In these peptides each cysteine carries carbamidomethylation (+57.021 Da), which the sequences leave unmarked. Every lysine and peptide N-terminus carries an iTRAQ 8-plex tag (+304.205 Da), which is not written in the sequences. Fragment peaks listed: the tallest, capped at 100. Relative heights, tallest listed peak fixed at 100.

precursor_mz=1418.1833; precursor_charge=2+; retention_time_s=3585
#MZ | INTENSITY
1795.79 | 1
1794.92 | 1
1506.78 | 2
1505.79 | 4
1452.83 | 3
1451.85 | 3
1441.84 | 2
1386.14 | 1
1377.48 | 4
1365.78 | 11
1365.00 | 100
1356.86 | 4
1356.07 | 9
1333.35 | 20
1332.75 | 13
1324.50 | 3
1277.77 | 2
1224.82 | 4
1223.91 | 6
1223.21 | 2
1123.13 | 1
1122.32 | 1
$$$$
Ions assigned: 1223.91 y10; 1224.82 y10 M+1; 1451.85 y12; 1452.83 y12 M+1
Putative peptide: M[Dioxidation]CINSVGNGDIDTPFEVSQFLR
Reliability: 40%

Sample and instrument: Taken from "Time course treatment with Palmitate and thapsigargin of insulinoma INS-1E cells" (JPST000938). Biological source: Rattus rattus. Sample conditions: material: INS-1E insulinoma cells; strain: INS-1E. The enzyme used for digestion was trypsin. The mass spectrometer used was LTQ Orbitrap Velos, with CID as the fragmentation method. MS2 resolution: low (0.5 m/z tolerance).